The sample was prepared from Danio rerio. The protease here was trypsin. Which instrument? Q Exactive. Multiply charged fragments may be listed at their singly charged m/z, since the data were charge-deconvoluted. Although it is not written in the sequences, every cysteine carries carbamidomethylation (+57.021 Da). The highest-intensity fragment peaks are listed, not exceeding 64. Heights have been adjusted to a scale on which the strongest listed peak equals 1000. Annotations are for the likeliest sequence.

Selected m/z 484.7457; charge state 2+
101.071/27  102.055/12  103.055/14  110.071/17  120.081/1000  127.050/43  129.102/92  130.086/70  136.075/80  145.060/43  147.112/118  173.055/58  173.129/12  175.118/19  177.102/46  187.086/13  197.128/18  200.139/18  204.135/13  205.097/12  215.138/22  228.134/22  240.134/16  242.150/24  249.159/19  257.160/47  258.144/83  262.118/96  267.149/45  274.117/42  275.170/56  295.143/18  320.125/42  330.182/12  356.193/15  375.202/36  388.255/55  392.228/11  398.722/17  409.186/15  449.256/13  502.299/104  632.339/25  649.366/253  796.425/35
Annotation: 147.112: y1 +K, 275.170: y2 +Q, 388.255: y3 +L, 502.299: y4 +N, 649.366: y5 +F, 796.425: y6 +F, 398.722: y6^2, 173.055: b2 +DG, 320.125: b3 +F, 129.102: y1-H2O, 130.086: y1-NH3, 257.160: y2-H2O, 258.144: y2-NH3, 632.339: y5-NH3, 145.060: a2, 177.102: internal GF-CO, 200.139: internal NL-CO, 205.097: internal GF, 228.134: internal NL, 242.150: internal LQ, 262.118: internal FN, 267.149: internal FF-CO, 295.143: internal FF, 356.193: internal NLQ, 375.202: internal FNL, 409.186: internal FFN, 101.071: immonium Q, 120.081: immonium F
Peptide matches: {"DGFFNLQK": 0.99}
PTMs: none; Formula: C45H65N11O13; Theoretical neutral mass: 967.4763 Da; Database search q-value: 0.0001; Protein: Laminin subunit alpha-5 isoform X1 (lama5, A0AC58IIP2); Protein positions: 799-806; Species: Danio rerio